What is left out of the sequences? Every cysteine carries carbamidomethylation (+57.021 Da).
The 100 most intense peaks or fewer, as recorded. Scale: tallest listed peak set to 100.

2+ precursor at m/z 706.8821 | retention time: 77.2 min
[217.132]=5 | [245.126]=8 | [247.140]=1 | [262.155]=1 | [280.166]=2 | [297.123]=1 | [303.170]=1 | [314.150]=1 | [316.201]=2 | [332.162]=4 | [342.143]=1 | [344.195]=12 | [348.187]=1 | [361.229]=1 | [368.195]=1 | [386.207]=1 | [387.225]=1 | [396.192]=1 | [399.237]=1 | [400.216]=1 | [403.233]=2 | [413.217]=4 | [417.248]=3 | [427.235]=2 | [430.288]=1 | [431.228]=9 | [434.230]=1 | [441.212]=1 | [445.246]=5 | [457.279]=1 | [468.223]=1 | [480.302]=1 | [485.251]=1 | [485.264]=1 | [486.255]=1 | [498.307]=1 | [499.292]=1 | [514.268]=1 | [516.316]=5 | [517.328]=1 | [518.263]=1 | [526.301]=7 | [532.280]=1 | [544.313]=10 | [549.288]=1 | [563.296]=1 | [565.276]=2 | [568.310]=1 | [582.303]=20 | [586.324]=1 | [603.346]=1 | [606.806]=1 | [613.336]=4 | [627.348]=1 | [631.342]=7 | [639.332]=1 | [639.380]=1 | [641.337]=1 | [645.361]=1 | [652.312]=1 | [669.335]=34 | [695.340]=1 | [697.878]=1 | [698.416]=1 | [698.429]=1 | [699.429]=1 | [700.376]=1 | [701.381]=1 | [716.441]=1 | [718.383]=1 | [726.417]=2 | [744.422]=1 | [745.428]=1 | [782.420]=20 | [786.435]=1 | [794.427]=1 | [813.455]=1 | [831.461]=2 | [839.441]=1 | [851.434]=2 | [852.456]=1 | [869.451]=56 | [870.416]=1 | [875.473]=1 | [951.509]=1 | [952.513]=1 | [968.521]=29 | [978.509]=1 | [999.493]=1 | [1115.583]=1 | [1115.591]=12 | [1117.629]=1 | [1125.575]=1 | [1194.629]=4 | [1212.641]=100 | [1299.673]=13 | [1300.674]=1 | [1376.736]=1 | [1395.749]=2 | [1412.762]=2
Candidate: LSPFVSLSPFYR, firm
Modified residues: none | Chemical formula: C69H101N15O17 | Calculated mass: 1411.7500 Da | Mass error: -0.2 ppm | Explained intensity: 87% | Bonds covered: 9 of 11 | Organism: Flavobacterium johnsoniae | Measured neutral mass: 1411.750 Da | Order taken from the database: F10-R12
Interpreted peaks: 280.166 (b3-H2O) | 314.150 (int. SPF-H2O) | 332.162 (int. SPF) | 344.195 (int. PFV) | 387.225 (int. VSLS) | 417.248 (a4) | 427.235 (b4-H2O) | 431.228 (int. SPFV) | 445.246 (b4) | 468.223 (y3-NH3) | 485.251 (y3) | 486.255 (y3 isotope) | 516.316 (a5) | 526.301 (b5-H2O) | 544.313 (b5) | 549.288 (y9-H2O++) | 565.276 (y4-NH3) | 582.303 (y4) | 603.346 (a6) | 613.336 (b6-H2O) | 631.342 (b6) | 641.337 (y11-H2O++) | 652.312 (y5-NH3) | 669.335 (y5) | 697.878 (parent-H2O++) | 726.417 (b7-H2O) | 744.422 (b7) | 782.420 (y6) | 813.455 (b8-H2O) | 831.461 (b8) | 851.434 (y7-H2O) | 869.451 (y7) | 968.521 (y8) | 1115.591 (y9) | 1194.629 (y10-H2O) | 1212.641 (y10) | 1299.673 (y11) | 1300.674 (y11 isotope) | 1412.762 (parent)

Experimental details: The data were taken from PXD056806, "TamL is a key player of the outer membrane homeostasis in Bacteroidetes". Taxonomy: Flavobacterium johnsoniae. Experimental condition: medium: CYE medium. Protease: trypsin. Acquisition instrument: timsTOF Pro.